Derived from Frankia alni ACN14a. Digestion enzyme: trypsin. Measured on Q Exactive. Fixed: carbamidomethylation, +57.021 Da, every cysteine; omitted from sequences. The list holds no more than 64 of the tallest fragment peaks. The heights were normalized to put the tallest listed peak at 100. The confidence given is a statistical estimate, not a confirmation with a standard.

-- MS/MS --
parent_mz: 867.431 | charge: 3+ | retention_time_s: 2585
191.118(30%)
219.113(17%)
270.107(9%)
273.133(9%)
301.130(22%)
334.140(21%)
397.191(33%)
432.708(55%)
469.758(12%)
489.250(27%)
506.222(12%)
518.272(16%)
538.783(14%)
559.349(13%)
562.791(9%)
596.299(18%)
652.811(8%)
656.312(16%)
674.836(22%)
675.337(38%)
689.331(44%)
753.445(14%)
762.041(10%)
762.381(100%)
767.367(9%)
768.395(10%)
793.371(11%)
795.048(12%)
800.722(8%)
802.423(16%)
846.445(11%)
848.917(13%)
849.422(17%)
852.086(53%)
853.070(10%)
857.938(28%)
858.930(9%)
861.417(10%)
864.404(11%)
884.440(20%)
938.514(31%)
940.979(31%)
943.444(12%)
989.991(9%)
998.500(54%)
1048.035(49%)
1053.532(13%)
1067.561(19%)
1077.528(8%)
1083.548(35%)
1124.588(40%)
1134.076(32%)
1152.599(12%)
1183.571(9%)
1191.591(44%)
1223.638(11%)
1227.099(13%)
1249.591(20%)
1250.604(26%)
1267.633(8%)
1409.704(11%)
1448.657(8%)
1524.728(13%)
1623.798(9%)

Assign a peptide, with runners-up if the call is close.
FADTAVDLAGRTDDVDGQGHALLSR
Match confidence: 0.99
Close rivals: none found

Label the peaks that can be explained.
191.118: a2, 219.113: b2, 334.140: b3, 469.758: y9 2+, 506.222: b5, 518.272: y10-H2O 2+, 559.349: y5, 753.445: y7, 848.917: y16 2+, 849.422: y16 2+ isotope, 861.417: precursor-H2O 3+, 884.440: y17 2+, 938.514: y9, 940.979: y18 2+, 943.444: b10-H2O, 989.991: y19-NH3 2+, 998.500: y19 2+, 1048.035: y20 2+, 1053.532: y10, 1083.548: y21 2+, 1134.076: y22 2+, 1152.599: y11, 1191.591: y23 2+, 1227.099: y24 2+, 1250.604: y12-NH3, 1267.633: y12, 1448.657: b14
Looks chimeric with: HYQGAVHALVDGEVGPTTWNHLAK, charge 3, m/z 867.44; its peaks: 301.130: b2, 656.312: b6, 793.371: b7, 864.404: b8, 1067.561: y9, 1124.588: y10, 1409.704: y13, 1623.798: y15